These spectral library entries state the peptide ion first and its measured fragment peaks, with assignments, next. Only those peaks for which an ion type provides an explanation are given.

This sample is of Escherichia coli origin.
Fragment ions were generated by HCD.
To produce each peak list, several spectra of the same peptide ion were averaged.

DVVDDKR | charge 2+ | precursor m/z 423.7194
```
158.091; 2 y1-17
175.119; 22 y1
187.108; 100 a2
215.103; 21 b2
267.137; 2 y4^2
285.203; 1 y2-18
303.214; 67 y2
316.672; 9 y5^2
330.130; 2 int. VDD
366.209; 2 y6^2
401.216; 2 y3-17
418.241; 14 y3
515.260; 2 y4-18
516.244; 2 y4-17
533.268; 24 y4
614.326; 2 y5-18
615.314; 2 y5-17
632.337; 47 y5
```
Assignment confidence: high

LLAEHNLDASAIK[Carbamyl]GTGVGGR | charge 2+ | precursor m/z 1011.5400
```
175.118; 21 y1
227.175; 29 b2
252.107; 28 int. HN
267.111; 26 int. EH
289.162; 41 y3
298.212; 30 b3
445.256; 35 y5
536.321; 31 a5
546.299; 23 y6
564.312; 65 b5
603.319; 100 y7
678.357; 56 b6
774.423; 35 y8
791.435; 28 b7
798.411; 21 y16^2
887.512; 19 y9
906.461; 52 b8
977.504; 30 b9
1002.544; 24 prec-18^2
1003.032; 73 prec-17^2
1003.534; 97 prec-17^2 M+1
1045.562; 45 y11
1116.618; 48 y12
1214.610; 33 y13-17
1231.632; 46 y13
1344.725; 51 y14
1441.725; 33 y15-17
1458.777; 42 y15
1459.741; 26 b14-17
```
Assignment confidence: high